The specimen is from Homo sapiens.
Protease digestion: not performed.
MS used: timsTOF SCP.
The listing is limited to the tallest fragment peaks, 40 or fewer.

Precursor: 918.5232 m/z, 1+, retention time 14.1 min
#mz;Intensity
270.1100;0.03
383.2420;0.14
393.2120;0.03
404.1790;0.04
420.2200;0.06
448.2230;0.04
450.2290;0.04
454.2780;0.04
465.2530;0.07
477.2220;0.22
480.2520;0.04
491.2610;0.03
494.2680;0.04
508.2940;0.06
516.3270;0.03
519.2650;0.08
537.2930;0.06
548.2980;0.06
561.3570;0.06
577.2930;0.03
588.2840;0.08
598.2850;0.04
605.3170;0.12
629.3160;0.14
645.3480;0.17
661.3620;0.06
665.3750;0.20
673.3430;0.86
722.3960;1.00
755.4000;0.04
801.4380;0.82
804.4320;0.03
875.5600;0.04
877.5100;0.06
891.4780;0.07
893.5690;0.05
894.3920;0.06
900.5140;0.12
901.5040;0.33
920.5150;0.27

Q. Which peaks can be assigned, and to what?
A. 383.24 y3, 454.28 y4, 665.38 y6, 722.40 y7, 673.34 b7, 801.44 b8, 804.43 y8-NH3, 448.22 b5-NH3, 645.35 a7, 900.51 p-H2O, 548.30 internal PNAHK

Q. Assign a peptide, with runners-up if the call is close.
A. PVGPNAHKV 0.99

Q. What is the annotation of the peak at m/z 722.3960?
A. Ion y7 is the peak at m/z 722.3960: the last 7 residues (GPNAHKV), charge 1+.

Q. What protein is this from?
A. Splicing factor 3B subunit 2 (SF3B2, Q13435), residues 620 to 628.

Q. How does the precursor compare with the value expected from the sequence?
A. Theoretical m/z = 918.5156, thus error = +8.3 ppm.

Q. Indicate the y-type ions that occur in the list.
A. y3, y4, y6 and y7.